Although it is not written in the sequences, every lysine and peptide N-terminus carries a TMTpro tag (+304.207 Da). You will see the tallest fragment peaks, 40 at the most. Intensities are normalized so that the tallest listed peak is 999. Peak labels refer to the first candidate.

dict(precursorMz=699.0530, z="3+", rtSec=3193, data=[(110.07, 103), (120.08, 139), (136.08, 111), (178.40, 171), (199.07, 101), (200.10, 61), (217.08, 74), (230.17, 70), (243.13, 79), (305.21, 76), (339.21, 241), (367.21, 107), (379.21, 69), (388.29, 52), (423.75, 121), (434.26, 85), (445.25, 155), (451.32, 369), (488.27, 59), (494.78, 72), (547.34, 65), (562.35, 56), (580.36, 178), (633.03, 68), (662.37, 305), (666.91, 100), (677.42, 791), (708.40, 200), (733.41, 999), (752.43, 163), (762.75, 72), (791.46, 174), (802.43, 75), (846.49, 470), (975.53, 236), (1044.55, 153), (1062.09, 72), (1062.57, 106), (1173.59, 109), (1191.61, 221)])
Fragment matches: {"199.07": "internal ES-H2O", "217.08": "internal ES", "243.13": "internal LE", "305.21": "whole tag", "339.21": "y3^2", "434.26": "b1", "451.32": "y1", "547.34": "b2", "562.35": "y2-H2O", "580.36": "y2", "662.37": "b3", "677.42": "y3", "733.41": "b4", "791.46": "y4", "846.49": "b5", "975.53": "b6", "1044.55": "b7-H2O", "1062.57": "b7", "1173.59": "b8-H2O", "1191.61": "b8"}
What it could be:
1. ELDALESELNPEK - 0.99
PTMs: only the fixed ones
Calculated monoisotopic mass: 2094.1342 Da
Precursor error: +1.4 ppm
Explained intensity: 71%
Bond coverage: 12 of 12
Taxon: Saccharomyces cerevisiae

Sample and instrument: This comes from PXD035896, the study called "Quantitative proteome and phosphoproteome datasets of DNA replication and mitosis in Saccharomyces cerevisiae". Sampled organism(s): Saccharomyces cerevisiae. Cells harvested by centrifugation, rinsed with 20% TCA, digested, TMT-labelled and multiplexed; proteome and phosphopeptide-enriched fractions analysed on Orbitrap Fusion Lumos and Orbitrap Eclipse. Protein digestion was performed with trypsin. The method of fragmentation was HCD.